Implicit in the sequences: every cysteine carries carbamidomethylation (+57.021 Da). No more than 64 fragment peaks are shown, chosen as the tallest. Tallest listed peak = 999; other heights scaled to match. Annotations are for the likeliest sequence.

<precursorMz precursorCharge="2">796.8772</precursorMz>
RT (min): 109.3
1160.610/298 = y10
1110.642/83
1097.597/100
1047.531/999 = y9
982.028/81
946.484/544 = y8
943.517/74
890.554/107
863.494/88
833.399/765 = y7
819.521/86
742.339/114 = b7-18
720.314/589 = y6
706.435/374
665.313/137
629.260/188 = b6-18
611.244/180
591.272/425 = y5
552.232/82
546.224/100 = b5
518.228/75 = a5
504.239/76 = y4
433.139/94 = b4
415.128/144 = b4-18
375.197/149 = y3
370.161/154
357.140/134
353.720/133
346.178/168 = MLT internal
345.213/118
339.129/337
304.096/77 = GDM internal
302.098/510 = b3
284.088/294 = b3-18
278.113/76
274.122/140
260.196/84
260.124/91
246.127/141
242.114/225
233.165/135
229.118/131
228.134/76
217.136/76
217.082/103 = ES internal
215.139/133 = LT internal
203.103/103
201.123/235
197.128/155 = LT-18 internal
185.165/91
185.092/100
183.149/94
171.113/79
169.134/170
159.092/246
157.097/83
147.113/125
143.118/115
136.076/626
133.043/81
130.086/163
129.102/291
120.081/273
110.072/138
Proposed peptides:
  EGDMLTLLESEREA (99%)
Modifications: none
Theoretical neutral mass: 1591.7400 Da
Precursor mass error: -0.1 ppm
Backbone bonds with an ion: 9 of 13
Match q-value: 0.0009
From protein: Small ribosomal subunit protein eS28 (NEMVEDRAFT_v1g149719, A7T856)
Species: Nematostella vectensis
Observed mass: 1591.740 Da
Order taken from the database: E1-D3, R12-A14

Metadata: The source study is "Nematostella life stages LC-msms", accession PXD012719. The sample was taken from Nematostella vectensis. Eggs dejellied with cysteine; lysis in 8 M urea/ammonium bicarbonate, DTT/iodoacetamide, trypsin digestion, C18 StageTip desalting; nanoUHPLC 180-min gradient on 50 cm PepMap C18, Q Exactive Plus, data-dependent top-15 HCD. Proteins were subjected to digestion with trypsin. Fragmentation used: HCD.